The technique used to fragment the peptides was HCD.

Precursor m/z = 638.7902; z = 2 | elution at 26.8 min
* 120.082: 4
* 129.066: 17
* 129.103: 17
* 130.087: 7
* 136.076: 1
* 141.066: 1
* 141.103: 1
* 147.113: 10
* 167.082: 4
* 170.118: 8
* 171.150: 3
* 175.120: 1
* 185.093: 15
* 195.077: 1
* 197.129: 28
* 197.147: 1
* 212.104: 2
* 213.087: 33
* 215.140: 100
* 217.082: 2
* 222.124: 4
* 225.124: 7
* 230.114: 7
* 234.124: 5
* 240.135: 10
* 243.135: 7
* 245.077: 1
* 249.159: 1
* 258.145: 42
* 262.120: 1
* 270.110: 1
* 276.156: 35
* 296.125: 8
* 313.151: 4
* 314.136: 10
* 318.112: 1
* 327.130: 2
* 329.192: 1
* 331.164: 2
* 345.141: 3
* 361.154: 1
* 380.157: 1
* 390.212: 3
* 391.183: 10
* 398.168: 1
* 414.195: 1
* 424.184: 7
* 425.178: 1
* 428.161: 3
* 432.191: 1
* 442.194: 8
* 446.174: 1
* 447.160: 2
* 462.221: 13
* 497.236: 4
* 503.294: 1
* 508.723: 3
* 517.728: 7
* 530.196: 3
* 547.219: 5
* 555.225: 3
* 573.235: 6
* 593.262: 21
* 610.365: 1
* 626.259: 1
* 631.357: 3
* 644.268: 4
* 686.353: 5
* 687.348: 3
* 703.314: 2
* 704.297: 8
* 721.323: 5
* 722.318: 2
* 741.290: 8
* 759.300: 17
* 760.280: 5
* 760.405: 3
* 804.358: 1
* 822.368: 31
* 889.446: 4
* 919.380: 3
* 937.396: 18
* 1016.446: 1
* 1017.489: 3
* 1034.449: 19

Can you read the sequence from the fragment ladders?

The precursor is at m/z 638.7902, its charge is 2+, and its neutral mass is 1275.566 Da.

In the y series, reading runs from the C-terminus and begins at water plus a proton (19.018):
y1 147.113: +128.095 = K
y2 276.156: +129.043 = E
y3 391.183: +115.027 = D
y4 462.221: +71.038 = A
y5 593.262: +131.041 = M
y6 721.323: +128.061 = Q
y7 822.368: +101.045 = T
y8 937.396: +115.028 = D
y9 1034.449: +97.053 = P
Mass difference, last y ion to MH+: 242.12 = a gap that fits E + L/I, or K + N (order open)

Reading, N- to C-terminus: <gap 242.12>PDTQMADEK (unresolved stretches are given as masses).

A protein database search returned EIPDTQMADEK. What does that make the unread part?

242.12: EI, 242.127 by calculation
Its calculated mass is 1275.565 Da, and the precursor gives 1275.566.

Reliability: 99%
Fragment annotation: 147.11 is y1, 276.16 is y2, 391.18 is y3, 462.22 is y4, 593.26 is y5, 721.32 is y6, 822.37 is y7, 937.40 is y8, 1034.45 is y9, 517.73 is y9^2, 243.14 is b2, 129.10 is y1-H2O, 130.09 is y1-NH3, 258.15 is y2-H2O, 703.31 is y6-H2O, 704.30 is y6-NH3, 804.36 is y7-H2O, 919.38 is y8-H2O, 1016.45 is y9-H2O, 508.72 is y9-H2O^2, 225.12 is b2-H2O, 215.14 is a2, 185.09 is int(PD-CO), 212.10 is int(TQ-H2O), 213.09 is int(PD), 217.08 is int(DT), 230.11 is int(TQ), 245.08 is int(DE), 296.13 is int(PDT-H2O), 314.14 is int(PDT), 318.11 is int(MAD), 327.13 is int(DTQ-H2O), 345.14 is int(DTQ), 361.15 is int(TQM), 432.19 is int(TQMA), 442.19 is int(PDTQ), 446.17 is int(QMAD), 573.24 is int(PDTQM), 644.27 is int(PDTQMA)